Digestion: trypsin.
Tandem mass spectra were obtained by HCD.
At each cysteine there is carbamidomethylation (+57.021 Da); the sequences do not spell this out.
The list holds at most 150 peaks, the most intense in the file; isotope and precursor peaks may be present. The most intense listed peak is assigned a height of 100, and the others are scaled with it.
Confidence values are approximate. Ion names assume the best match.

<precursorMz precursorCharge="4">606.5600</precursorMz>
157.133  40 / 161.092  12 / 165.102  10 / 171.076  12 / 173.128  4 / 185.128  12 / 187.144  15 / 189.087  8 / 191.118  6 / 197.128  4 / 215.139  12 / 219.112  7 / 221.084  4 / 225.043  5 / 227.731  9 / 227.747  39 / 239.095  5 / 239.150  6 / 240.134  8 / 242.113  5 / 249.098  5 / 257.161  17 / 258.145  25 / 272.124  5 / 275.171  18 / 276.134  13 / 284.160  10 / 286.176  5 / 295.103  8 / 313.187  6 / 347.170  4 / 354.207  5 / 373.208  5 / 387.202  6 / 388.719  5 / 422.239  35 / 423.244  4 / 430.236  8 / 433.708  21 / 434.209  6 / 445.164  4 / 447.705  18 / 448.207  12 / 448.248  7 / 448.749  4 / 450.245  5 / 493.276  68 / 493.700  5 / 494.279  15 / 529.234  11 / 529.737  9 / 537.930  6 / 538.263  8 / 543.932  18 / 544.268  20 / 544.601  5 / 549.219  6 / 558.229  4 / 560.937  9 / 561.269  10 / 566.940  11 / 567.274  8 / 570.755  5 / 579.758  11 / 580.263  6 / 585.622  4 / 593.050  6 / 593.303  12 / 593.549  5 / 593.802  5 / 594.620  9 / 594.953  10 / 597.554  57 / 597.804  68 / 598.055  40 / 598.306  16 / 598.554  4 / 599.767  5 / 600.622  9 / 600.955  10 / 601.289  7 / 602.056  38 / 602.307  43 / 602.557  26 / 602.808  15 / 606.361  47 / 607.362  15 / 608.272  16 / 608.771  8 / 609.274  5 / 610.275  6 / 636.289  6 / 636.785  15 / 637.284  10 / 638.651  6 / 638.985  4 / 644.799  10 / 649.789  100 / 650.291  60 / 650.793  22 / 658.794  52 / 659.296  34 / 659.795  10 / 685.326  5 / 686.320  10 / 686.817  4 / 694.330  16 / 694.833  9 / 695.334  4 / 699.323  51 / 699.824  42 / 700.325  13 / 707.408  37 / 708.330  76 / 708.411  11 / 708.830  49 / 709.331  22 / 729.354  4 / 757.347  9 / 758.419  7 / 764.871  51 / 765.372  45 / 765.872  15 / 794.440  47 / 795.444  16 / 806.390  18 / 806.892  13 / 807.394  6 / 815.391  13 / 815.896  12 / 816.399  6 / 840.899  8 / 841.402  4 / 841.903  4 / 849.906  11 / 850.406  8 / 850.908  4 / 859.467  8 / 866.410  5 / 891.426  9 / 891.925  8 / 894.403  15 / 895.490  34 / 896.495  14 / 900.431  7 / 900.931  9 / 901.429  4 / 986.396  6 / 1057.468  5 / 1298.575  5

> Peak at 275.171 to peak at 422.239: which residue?
The residue matching the gap of 147.068 is phenylalanine (F), residue mass 147.068.

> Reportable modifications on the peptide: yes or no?
No reportable modification.

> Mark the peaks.
y2 +QK = 275.171, y3 +F = 422.239, y4 +A = 493.276, y6 +TL = 707.408, y6++ = 354.207, y7 +S = 794.440, y8 +T = 895.490, y8++ = 448.248, b2 +AI = 185.128, b3 +Q = 313.187, b4 +H = 450.245, b5 +C = 610.275, b6 +F = 757.347, b7 +H = 894.403, b7++ = 447.705, b8 +Y = 1057.468, b8++ = 529.234, b9++ +T = 579.758, b10++ +G = 608.272, b11++ +T = 658.794, b12++ +V = 708.330, b13++ +L = 764.871, b14++ +T = 815.391, b14+++ = 543.932, y2-H2O = 257.161, y2-NH3 = 258.145, y7-H2O++ = 388.719, b9-H2O++ = 570.755, b11-H2O = 1298.575, b11-H2O++ = 649.789, b12-H2O++ = 699.323, b14-H2O++ = 806.390, b15-H2O++ = 849.906, b16-H2O++ = 900.431, a2 = 157.133, a7 = 866.410, parent-H2O++++ = 602.056, parent-NH3++++ = 602.307, int(TS-CO) = 161.092, int(TS-H2O) = 171.076, int(LT-CO) = 187.144, int(TS) = 189.087, int(AF-CO) = 191.118, int(LT-H2O) = 197.128, int(LT) = 215.139, int(AF) = 219.112, int(FQ) = 276.134, int(TLA) = 286.176, int(AFQ) = 347.170, int(STLA) = 373.208, int(HCF) = 445.164, y3 M+1 = 423.244, b7++ M+1 = 448.207, y8++ M+1 = 448.749, y4 M+1 = 494.279, b8++ M+1 = 529.737, b14+++ M+1 = 544.268, b14+++ M+2 = 544.601, b9++ M+1 = 580.263, parent-NH3++++ M+1 = 602.557, parent-NH3++++ M+2 = 602.808, b10++ M+1 = 608.771, b10++ M+2 = 609.274, b11-H2O++ M+1 = 650.291, b11-H2O++ M+2 = 650.793, b11++ M+1 = 659.296, b11++ M+2 = 659.795, b12-H2O++ M+1 = 699.824, b12-H2O++ M+2 = 700.325, y6 M+1 = 708.411, b12++ M+1 = 708.830, b12++ M+2 = 709.331, b13++ M+1 = 765.372, b13++ M+2 = 765.872, y7 M+1 = 795.444, b14-H2O++ M+1 = 806.892, b14-H2O++ M+2 = 807.394, b14++ M+1 = 815.896, b14++ M+2 = 816.399, b15-H2O++ M+1 = 850.406, b15-H2O++ M+2 = 850.908, y8 M+1 = 896.495, b16-H2O++ M+1 = 900.931, b16-H2O++ M+2 = 901.429

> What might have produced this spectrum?
AIQHCFHYTGTVLTSTLAFQK
Reliability: 99%